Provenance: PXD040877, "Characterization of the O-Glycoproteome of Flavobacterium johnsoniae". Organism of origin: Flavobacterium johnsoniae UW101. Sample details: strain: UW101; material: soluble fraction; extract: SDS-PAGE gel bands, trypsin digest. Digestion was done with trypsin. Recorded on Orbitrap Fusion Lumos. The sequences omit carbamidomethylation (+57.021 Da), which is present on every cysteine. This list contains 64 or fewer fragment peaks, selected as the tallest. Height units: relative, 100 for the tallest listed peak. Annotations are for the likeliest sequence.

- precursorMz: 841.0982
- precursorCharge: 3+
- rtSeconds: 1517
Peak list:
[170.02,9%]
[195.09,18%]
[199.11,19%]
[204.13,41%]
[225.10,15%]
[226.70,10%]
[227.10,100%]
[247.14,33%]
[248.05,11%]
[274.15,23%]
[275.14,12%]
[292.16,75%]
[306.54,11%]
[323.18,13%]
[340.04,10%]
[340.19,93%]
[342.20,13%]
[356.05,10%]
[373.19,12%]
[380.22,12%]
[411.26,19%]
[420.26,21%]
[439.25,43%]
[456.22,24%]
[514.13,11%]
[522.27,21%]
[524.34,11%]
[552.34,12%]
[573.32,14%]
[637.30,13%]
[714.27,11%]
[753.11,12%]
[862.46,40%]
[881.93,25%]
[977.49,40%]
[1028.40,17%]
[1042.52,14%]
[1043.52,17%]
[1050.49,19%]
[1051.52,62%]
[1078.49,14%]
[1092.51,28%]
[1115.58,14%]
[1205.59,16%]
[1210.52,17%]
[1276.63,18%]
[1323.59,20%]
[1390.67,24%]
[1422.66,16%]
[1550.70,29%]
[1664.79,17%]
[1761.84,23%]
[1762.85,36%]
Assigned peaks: [(204.13, "y2 +GK"), (456.22, "y4 +DH"), (862.46, "y7 +RHI"), (977.49, "y8 +D"), (1092.51, "y9 +D"), (1205.59, "y10 +I"), (1276.63, "y11 +A"), (1390.67, "y12 +N"), (1550.70, "y13 +C"), (1762.85, "y15 +VL"), (881.93, "y15++"), (1051.52, "y18++ +PEI"), (292.16, "b2 +KY"), (420.26, "b3 +K"), (323.18, "y3-H2O"), (1042.52, "y18-H2O++"), (274.15, "b2-H2O"), (275.14, "b2-NH3"), (195.09, "HG internal"), (199.11, "PE-CO internal"), (227.10, "PE internal"), (340.19, "PEI internal"), (342.20, "EIV internal"), (373.19, "VLC internal"), (439.25, "PEIV internal"), (522.27, "DRHI internal"), (552.34, "PEIVL internal")]
Peptide: KYKPEIVLCNAIDDRHIDHGK (almost certain, 99%)
PTMs: only the fixed ones | Chemical formula: C110H177N33O33S | Theoretical neutral mass: 2520.2907 Da | Intensity explained: 70% | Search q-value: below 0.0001 | Protein match: Candidate deacetylase Carbohydrate esterase family 14 (Fjoh_4717, A5FAR1) | Organism: Flavobacterium johnsoniae | Neutral mass: 2520.273 Da | Residues whose order the peaks leave open: K1-Y2, P4-I6, V7-L8, R15-I17, D18-H19, G20-K21